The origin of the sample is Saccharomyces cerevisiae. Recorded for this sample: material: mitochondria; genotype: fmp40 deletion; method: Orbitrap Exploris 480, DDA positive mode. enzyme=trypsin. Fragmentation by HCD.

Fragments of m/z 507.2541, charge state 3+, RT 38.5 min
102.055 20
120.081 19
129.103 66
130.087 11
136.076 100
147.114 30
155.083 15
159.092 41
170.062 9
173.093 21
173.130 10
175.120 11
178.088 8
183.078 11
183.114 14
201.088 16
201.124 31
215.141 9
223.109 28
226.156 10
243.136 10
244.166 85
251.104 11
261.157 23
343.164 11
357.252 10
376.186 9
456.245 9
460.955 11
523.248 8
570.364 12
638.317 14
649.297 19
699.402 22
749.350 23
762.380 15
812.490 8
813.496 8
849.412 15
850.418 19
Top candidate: EVWEVKPEN[Deamidated]FNK
Reliability: 65%
Lower-ranked matches: EVWEVKPENFN[Deamidated]K (5%); another sequence or form (30%)
Too few site-determining ions to place the modification firmly.
Annotation (top candidate): 147.114 [y1+] | 261.157 [y2+] | 523.248 [y4+] | 749.350 [y6+] | 129.103 [y1-H2O+] | 130.087 [y1-NH3+] | 102.055 [a1+] | 201.124 [a2+] | 120.081 [imm F] | 159.092 [imm W]